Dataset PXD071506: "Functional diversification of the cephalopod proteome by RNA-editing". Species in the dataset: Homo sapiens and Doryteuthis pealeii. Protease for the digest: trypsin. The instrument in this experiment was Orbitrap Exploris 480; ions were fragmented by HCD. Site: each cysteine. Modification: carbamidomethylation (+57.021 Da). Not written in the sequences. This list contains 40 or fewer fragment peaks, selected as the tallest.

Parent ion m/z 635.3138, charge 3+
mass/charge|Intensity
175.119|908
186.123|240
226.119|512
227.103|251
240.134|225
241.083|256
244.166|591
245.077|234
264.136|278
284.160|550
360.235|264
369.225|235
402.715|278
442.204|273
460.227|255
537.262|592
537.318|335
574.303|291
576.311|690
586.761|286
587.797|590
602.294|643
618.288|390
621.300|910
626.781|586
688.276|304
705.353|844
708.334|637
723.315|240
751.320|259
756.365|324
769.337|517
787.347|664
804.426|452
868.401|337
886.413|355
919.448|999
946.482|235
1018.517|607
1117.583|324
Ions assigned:
y1	175.119
y3	360.235
y5	576.311
y6	705.353
y7	804.426
y7++	402.715
y8	919.448
y8++	460.227
y9	1018.517
y10	1117.583
b6	688.276
b7	787.347
b8	886.413
b2-H2O	241.083
b7-H2O	769.337
b8-H2O	868.401
internal KG	186.123
internal DE	245.077
Match: EEKGDEVVVDVEDTGKR
Reliability: 99%
PTMs: none
Precursor error: +1.3 ppm
Bonds covered: 9 of 16
Protein match: Non-muscle myosin II heavy chain (Q8SWQ7)
Measured neutral mass: 1902.920 Da
Order taken from the database: E1-E6, D13-T14, G15-K16